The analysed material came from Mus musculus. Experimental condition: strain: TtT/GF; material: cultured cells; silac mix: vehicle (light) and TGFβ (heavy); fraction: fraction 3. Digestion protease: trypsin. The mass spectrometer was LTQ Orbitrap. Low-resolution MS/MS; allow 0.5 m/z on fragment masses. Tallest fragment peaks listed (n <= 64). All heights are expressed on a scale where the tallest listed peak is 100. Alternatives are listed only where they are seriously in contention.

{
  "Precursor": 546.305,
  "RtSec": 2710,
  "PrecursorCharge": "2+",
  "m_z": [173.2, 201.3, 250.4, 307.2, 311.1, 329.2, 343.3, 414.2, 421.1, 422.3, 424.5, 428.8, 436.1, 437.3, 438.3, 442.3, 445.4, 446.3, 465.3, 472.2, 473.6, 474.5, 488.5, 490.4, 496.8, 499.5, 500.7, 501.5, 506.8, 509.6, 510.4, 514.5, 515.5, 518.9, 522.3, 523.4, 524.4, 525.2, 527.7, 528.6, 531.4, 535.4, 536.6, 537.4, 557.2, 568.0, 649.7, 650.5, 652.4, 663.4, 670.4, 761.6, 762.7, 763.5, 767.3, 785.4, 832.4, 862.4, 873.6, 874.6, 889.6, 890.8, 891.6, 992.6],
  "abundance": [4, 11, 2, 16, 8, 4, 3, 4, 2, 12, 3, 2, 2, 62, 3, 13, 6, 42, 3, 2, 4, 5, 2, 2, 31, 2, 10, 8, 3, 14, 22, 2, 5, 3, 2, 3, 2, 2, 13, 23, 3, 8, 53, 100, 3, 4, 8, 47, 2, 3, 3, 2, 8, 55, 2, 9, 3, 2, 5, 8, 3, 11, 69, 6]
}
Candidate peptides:
1) VTQLDLDGPK[+6.0201] 99%
Mods: a heavy SILAC label on K10; Elemental formula: C41[13C]6H80N12O17; Stretches of unproven order: G8-K10
Peak assignments:
173.2 → a2
201.3 → b2
307.2 → y3
311.1 → b3-H2O
329.2 → b3
422.3 → y4
437.3 → y8-H2O 2+
442.3 → b4
446.3 → y8 2+
496.8 → y9 2+
535.4 → y5
537.4 → parent-H2O 2+
650.5 → y6
652.4 → b6-H2O
670.4 → b6
763.5 → y7
785.4 → b7
873.6 → y8-H2O
874.6 → y8-NH3
891.6 → y8
992.6 → y9